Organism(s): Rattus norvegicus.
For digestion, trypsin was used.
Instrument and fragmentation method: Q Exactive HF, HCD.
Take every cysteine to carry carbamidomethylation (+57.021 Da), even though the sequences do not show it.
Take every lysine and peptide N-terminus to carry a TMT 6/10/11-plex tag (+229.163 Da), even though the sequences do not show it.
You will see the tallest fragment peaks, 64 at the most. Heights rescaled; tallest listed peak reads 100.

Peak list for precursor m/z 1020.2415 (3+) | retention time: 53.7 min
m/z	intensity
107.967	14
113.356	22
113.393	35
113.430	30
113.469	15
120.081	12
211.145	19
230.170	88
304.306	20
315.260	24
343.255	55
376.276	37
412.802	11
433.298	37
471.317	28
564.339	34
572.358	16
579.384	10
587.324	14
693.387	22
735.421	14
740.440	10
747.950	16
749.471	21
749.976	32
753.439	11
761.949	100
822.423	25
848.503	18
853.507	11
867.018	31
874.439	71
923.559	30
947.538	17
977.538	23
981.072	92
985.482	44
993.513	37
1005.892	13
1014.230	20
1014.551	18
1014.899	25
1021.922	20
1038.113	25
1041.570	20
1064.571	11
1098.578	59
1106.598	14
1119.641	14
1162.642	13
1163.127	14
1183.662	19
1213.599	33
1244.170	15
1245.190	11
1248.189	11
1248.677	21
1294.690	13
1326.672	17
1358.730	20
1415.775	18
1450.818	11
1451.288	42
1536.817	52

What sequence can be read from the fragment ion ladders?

The precursor ion at m/z 1020.2415 carries charge 3+, so its neutral mass is 3057.703 Da.

y ladder, read from the C-terminal end, beginning with water plus a proton (19.018):
y1 376.276: +357.258 = K(+229.16)
y2 433.298: +57.022 = G
y3 564.339: +131.041 = M
y4 693.387: +129.048 = E
y5 822.423: +129.036 = E
y6 985.482: +163.059 = Y
y7 1098.578: +113.096 = L/I
y8 1213.599: +115.021 = D
y9 1326.672: +113.073 = L/I
y11 1536.817: +210.145 = a gap that may be L/I + P (this step gives no order)
Delta mass, final y ion to intact peptide (MH+): 1521.89 = a gap, not read here

b series, read from the N-terminus, beginning at a proton (1.007):
b1 343.255: +342.248 = L/I with the terminal +229.16
b2 471.317: +128.062 = Q
b3 572.358: +101.041 = T
b4 735.421: +163.063 = Y
b5 848.503: +113.082 = L/I
b6 977.538: +129.035 = E
b7 1064.571: +87.033 = S

From b 1064.571, y 1536.817 and the neutral mass: 458.33 = a gap, not read here

That gives LQTYLES[458.33 Da][210.145 Da]LDLYEEMGK; these steps do not settle the rest. Mass does not tell L from I, so L stands for either.

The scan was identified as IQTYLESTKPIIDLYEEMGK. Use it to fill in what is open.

Gap 458.33 -> TK[TMT6plex] (458.306)
Gap 210.145 -> PI (210.137)
Its calculated mass is 3057.692 Da, and the precursor gives 3057.703.

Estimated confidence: confident
Assigned peaks: int PI = 211.145, whole tag = 230.170, a1 = 315.260, b1 = 343.255, y1 = 376.276, y2 = 433.298, b2 = 471.317, y3 = 564.339, b3 = 572.358, y4 = 693.387, b4 = 735.421, b9-NH3++ = 753.439, b9++ = 761.949, y5 = 822.423, b5 = 848.503, b11++ = 867.018, b12++ = 923.559, y12++ = 947.538, b6 = 977.538, b13++ = 981.072, y6 = 985.482, precursor-H2O+++ = 1014.230, precursor-NH3+++ = 1014.551, y14++ = 1041.570, b7 = 1064.571, y7 = 1098.578, y16++ = 1162.642, b16++ = 1183.662, y8 = 1213.599, y17++ = 1244.170, b17++ = 1248.189, y18++ = 1294.690, y9 = 1326.672, y19++ = 1358.730, y11 = 1536.817